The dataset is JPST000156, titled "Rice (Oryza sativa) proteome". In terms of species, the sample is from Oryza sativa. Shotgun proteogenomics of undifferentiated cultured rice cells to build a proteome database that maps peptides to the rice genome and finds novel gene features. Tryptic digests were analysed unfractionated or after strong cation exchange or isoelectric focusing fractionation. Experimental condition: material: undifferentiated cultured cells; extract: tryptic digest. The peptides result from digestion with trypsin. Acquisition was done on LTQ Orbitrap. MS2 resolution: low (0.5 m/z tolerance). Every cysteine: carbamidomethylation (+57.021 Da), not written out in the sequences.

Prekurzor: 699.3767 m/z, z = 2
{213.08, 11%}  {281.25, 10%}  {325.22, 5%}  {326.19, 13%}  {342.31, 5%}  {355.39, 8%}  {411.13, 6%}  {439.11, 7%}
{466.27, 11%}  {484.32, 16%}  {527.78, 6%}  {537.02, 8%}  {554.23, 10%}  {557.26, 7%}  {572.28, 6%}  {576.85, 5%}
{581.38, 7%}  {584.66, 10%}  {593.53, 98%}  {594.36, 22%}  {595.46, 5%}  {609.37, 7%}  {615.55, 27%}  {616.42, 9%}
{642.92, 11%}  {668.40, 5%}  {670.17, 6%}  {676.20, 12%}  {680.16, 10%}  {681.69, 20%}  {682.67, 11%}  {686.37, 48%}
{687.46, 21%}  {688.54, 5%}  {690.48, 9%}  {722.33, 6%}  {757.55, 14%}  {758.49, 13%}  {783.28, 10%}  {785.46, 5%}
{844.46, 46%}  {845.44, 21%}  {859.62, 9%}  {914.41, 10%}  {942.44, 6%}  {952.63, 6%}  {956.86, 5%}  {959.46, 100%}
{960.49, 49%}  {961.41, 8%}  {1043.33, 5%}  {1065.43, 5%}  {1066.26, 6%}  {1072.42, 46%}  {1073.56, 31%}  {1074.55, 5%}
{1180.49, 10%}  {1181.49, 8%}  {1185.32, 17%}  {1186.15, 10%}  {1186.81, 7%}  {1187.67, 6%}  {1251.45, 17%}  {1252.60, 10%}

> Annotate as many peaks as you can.
959.46 -> y9, 593.53 -> y11++, 960.49 -> y9 13C, 686.37 -> y6, 1072.42 -> y10, 844.46 -> y8, 1073.56 -> y10 13C, 687.46 -> y6 13C, 845.44 -> y8 13C, 1251.45 -> b12, 484.32 -> y4, 757.55 -> y7, 326.19 -> b3, 213.08 -> b2, 466.27 -> y4-H2O, 642.92 -> y12++, 554.23 -> b5, 1252.60 -> b12 13C, 914.41 -> b9, 1180.49 -> b11, 783.28 -> b8, 690.48 -> prec-H2O++, 537.02 -> y10++, 1181.49 -> b11 13C, 355.39 -> y3, 942.44 -> y9-NH3, 1043.33 -> b10, 668.40 -> y6-H2O

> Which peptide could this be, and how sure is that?
IVLIDSAAMEHAK
Certainty: confident, 99%
Close rivals: n/a